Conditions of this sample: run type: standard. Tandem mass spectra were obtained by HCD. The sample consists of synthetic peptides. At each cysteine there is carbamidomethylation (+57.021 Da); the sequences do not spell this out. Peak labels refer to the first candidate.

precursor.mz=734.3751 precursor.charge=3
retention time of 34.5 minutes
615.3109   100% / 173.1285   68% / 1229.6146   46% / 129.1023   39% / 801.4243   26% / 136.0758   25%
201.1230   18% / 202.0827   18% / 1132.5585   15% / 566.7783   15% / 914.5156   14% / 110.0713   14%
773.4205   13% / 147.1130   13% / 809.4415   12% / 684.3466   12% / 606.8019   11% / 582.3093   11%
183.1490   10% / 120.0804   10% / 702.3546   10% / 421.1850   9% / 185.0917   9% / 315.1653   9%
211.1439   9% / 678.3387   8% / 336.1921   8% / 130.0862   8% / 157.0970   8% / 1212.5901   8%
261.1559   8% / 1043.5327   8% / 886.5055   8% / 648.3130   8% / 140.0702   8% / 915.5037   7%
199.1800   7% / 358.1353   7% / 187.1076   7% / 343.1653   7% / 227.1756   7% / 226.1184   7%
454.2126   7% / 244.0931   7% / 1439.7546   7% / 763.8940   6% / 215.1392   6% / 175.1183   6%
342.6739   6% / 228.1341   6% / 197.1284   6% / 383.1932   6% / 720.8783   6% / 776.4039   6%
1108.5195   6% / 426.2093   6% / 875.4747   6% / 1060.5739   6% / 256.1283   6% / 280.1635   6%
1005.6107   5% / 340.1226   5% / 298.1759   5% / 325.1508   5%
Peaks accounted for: 147.11 = y1 +K, 261.16 = y2 +N, 421.19 = y3 +C, 648.31 = y5 +NI, 776.40 = y6 +K, 875.47 = y7 +V, 1132.56 = y9 +PC, 566.78 = y9(2+), 1229.61 = y10 +P, 615.31 = y10(2+), 1439.75 = y12 +PL, 763.89 = y13(2+) +S, 201.12 = b2 +SI, 315.17 = b3 +N, 129.10 = y1-H2O, 130.09 = y1-NH3, 1212.59 = y10-NH3, 606.80 = y10-NH3(2+), 173.13 = a2, 157.10 = internal SP-CO, 183.15 = internal PL-CO, 185.09 = internal SP, 187.11 = internal SV, 202.08 = internal NS, 211.14 = internal PL, 228.13 = internal IN, 280.16 = internal SPL-H2O, 298.18 = internal SPL, 454.21 = internal PPCV, 582.31 = internal PPCVK
First choice: SINSSSVSPLPPCVKNICNK
Certainty: 99%
Formula: C92H157N27O31S2
Bonds covered: 12 of 19